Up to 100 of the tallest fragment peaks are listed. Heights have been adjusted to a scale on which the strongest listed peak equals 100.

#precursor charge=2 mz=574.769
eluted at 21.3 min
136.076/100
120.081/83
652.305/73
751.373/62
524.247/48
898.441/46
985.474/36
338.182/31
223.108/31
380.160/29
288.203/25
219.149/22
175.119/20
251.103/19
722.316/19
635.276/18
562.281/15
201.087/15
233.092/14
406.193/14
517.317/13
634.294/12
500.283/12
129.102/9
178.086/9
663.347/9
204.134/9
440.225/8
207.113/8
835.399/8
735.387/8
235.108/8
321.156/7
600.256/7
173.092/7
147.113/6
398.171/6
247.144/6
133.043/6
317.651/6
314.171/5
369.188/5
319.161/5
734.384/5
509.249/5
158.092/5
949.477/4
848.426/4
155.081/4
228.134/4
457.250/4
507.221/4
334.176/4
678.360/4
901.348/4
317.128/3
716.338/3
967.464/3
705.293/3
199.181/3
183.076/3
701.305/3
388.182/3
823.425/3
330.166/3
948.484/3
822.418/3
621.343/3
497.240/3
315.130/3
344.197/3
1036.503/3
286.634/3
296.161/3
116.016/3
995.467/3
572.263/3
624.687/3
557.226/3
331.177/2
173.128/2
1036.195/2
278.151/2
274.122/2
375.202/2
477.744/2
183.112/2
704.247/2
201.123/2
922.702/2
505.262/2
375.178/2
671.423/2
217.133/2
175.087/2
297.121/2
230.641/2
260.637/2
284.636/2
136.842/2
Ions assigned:
y1+: 175.119
y2+: 338.182
y4+: 524.247
y5+: 652.305
y6+: 751.373
y7+: 898.441
y8+: 985.474
b2+: 251.103
b3+: 398.171
b4+: 497.240
y1-NH3+: 158.092
y2-NH3+: 321.156
y4-NH3+: 507.221
y5-H2O+: 634.294
y5-NH3+: 635.276
y5-H2O++: 317.651
y8-H2O+: 967.464
b2-H2O+: 233.092
b3-H2O+: 380.160
a2+: 223.108
SF-CO internal: 207.113
FV-CO internal: 219.149
VQ internal: 228.134
SF internal: 235.108
FV internal: 247.144
QGE-H2O internal: 297.121
QGE internal: 315.130
SFV internal: 334.176
FVQ internal: 375.202
Imm-F: 120.081
Imm-Y: 136.076
Proposed sequence: YSFVQGEYR
Probability: 0.90
Explained intensity: 67%
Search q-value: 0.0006
Neutral mass: 1147.523 Da
Order not shown by the fragments: G6-E7
Probable second peptide in the scan: LSTNAYPDLR, charge 2, m/z 575.30; its peaks: b2+ 201.123, y2+ 288.203, y4+ 500.283, y5+ 663.347, y6+ 734.384, y7+ 848.426, y8+ 949.477, y9+ 1036.503

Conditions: Proteolysis: trypsin. The spectra were recorded on Q Exactive.